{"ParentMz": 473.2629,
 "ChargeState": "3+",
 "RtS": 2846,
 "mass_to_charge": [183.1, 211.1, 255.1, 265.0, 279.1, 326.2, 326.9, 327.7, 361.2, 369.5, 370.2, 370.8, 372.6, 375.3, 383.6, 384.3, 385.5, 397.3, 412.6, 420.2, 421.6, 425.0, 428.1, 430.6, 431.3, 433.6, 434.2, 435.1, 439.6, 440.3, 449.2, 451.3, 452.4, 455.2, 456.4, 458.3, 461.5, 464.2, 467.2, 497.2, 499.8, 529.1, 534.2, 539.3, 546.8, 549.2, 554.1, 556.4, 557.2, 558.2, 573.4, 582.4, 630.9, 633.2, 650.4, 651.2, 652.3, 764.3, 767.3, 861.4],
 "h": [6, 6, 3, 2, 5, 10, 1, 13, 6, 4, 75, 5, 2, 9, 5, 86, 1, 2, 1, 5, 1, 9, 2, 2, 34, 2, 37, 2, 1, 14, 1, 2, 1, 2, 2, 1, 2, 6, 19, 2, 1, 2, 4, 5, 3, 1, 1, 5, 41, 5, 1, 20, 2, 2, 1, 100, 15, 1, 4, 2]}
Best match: (tmtpro)-DHPLPEVAHV
Probability: 99%
Modifications: a TMTpro tag on the N-terminus | Molecular formula: C58[13C]7H101N15[15N]2O18 | Theoretical neutral mass: 1416.7686 Da | Mass error: -1.2 ppm | Species: Homo sapiens | Measured neutral mass: 1416.767 Da | Cleavage: one end was not made by the enzyme
Annotation: y2 at 255.1 | b2++ at 279.1 | y3 or y6++ at 326.2 | b3++ or y9-H2O+++ at 327.7 | b4-H2O++ at 375.3 | b4++ at 384.3 | b1 at 420.2 | y4 at 425.0 | y8++ at 431.3 | b9+++ at 434.2 | precursor-H2O+++ at 467.2 | b6++ at 497.2 | b2-H2O at 539.3 | b7++ at 546.8 | b2 at 557.2 | b2 13C at 558.2 | b8++ at 582.4 | y6 or b9++ at 651.2 | b4 at 767.3

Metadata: Taxonomy: Homo sapiens. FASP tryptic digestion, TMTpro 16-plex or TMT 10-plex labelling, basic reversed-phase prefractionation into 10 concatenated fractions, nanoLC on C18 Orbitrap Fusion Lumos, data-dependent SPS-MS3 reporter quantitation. Proteins were proteolysed with trypsin. Spectra from Orbitrap Fusion Lumos, fragmentation method CID. Low-resolution MS/MS; allow 0.5 m/z on fragment masses.